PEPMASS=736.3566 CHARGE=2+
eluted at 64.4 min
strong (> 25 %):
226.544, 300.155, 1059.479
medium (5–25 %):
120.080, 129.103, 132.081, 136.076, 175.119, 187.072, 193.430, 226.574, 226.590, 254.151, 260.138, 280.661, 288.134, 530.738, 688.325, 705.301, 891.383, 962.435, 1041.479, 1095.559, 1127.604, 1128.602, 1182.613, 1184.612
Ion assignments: y1-H2O = 129.103, b2 = 187.072, b3 = 300.155, y6 = 705.301, y7 = 891.383, y8 = 962.435, y9-H2O = 1041.479, y9 = 1059.479
Interpretation: EGIIPAWEDEANK
Posterior probability: 99%
Not ruled out: none found
PTMs: none
Molecular formula: C65H98N16O23
Precursor mass error: -0.3 ppm
Explained intensity: 36%
Backbone bonds with an ion: 6 of 12
Order not shown by the fragments: E1-G2, E8-K13

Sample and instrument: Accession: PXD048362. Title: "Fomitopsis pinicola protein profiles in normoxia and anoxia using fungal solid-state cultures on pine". This sample is of Fomitopsis pinicola origin. The proteins underwent trypsin digestion. Analysis was carried out on Orbitrap Exploris 480.